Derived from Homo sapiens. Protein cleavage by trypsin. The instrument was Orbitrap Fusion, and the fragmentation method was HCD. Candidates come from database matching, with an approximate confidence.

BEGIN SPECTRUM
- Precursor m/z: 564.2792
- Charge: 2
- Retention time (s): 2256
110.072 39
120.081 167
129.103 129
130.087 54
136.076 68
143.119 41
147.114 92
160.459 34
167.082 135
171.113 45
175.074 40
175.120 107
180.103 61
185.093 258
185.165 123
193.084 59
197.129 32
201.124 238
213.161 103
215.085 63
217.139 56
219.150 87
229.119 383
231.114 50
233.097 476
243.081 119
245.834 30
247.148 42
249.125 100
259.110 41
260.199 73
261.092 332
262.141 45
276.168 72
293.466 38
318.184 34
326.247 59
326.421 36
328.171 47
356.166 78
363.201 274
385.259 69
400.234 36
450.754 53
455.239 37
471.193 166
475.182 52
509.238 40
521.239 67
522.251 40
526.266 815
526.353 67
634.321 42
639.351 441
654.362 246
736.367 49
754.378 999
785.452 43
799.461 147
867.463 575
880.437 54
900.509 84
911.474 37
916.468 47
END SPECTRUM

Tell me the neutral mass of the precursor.
The expression (m/z − 1.00728) × 2 evaluates to 1126.544 Da.

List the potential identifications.
EMIDIYSTR
Confidence: 99%

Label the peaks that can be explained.
y1 +R: 175.120
y2 +T: 276.168
y3 +S: 363.201
y4 +Y: 526.266
y5 +I: 639.351
y6 +D: 754.378
y7 +I: 867.463
b2 +EM: 261.092
y4-NH3: 509.238
y6-H2O: 736.367
b2-H2O: 243.081
b3-H2O: 356.166
b4-H2O: 471.193
a2: 233.097
ID-CO internal: 201.124
ID internal: 229.119
immonium Y: 136.076